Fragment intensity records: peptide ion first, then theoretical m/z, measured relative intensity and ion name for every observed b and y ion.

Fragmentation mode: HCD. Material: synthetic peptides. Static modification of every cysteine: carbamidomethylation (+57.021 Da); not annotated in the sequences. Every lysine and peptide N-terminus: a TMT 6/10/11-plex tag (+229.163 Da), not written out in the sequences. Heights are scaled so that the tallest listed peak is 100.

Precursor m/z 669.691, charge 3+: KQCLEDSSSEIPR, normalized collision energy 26
(385.26,33%) <y3>
(616.84,100%) <b6(2+)>
(775.39,33%) <y7>
(811.91,67%) <b10(2+)>
(868.45,33%) <b11(2+)>

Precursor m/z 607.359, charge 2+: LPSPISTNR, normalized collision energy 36
(175.12,23%) <y1>
(289.16,4%) <y2>
(343.25,90%) <b1>
(344.19,5%) <y6(2+)>
(390.21,3%) <y3>
(440.31,2%) <b2>
(477.24,8%) <y4>
(527.34,22%) <b3>
(590.33,2%) <y5>
(687.38,13%) <y6>
(737.48,8%) <b5>
(774.41,6%) <y7>
(824.51,4%) <b6>
(871.46,100%) <y8>
(925.56,2%) <b7>

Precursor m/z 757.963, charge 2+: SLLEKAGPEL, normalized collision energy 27
(317.20,11%) <b1>
(358.20,11%) <y3>
(415.22,4%) <y4>
(430.29,11%) <b2>
(486.26,4%) <y5>
(515.34,28%) <b5(2+)>
(543.37,16%) <b3>
(550.86,52%) <b6(2+)>
(579.37,43%) <b7(2+)>
(627.89,4%) <b8(2+)>
(672.41,21%) <b4>
(692.42,100%) <b9(2+)>
(843.51,17%) <y6>
(972.56,9%) <y7>
(1029.67,5%) <b5>
(1085.64,7%) <y8>
(1100.71,6%) <b6>
(1157.73,5%) <b7>
(1198.72,5%) <y9>

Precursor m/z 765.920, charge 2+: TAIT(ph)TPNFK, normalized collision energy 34
(331.22,43%) <b1>
(367.72,2%) <y4(2+)>
(376.28,40%) <y1>
(402.26,75%) <b2>
(515.34,49%) <b3>
(523.34,19%) <y2>
(637.39,8%) <y3>
(734.44,100%) <y4>
(835.49,39%) <y5>

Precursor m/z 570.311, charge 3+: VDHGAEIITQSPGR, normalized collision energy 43
(165.10,1%) <y3(2+)>
(175.12,16%) <y1>
(232.14,2%) <y2>
(291.17,72%) <b3(2+)>
(319.68,100%) <b4(2+)>
(329.19,14%) <y3>
(329.24,4%) <b1>
(355.20,51%) <b5(2+)>
(416.23,15%) <y4>
(419.72,64%) <b6(2+)>
(444.27,55%) <b2>
(476.26,3%) <b7(2+)>
(544.28,11%) <y5>
(581.32,10%) <b3>
(638.35,8%) <b4>
(645.33,41%) <y6>
(709.38,9%) <b5>
(758.42,26%) <y7>
(838.43,15%) <b6>
(871.50,8%) <y8>
(951.51,2%) <b7>
(1000.54,4%) <y9>
(1071.58,2%) <y10>
(1128.60,2%) <y11>

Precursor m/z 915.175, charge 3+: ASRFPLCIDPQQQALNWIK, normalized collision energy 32
(301.21,1%) <b1>
(376.28,16%) <y1>
(451.28,1%) <b6(2+)>
(489.36,12%) <y2>
(531.29,2%) <b7(2+)>
(544.34,1%) <b3>
(587.83,2%) <b8(2+)>
(645.35,100%) <b9(2+)>
(675.44,9%) <y3>
(691.41,1%) <b4>
(693.87,2%) <b10(2+)>
(727.92,4%) <y10(2+)>
(757.90,7%) <b11(2+)>
(789.48,15%) <y4>
(821.93,9%) <b12(2+)>
(885.96,12%) <b13(2+)>
(901.55,1%) <b6>
(902.57,9%) <y5>
(921.48,14%) <b14(2+)>
(921.99,9%) <y13(2+)>
(973.60,8%) <y6>
(978.02,5%) <b15(2+)>
(978.53,5%) <y14(2+)>
(1035.04,6%) <b16(2+)>
(1061.58,1%) <b7>
(1101.66,3%) <y7>
(1128.08,2%) <b17(2+)>
(1174.66,1%) <b8>
(1184.63,1%) <b18(2+)>
(1229.72,2%) <y8>
(1289.69,10%) <b9>
(1454.83,9%) <y10>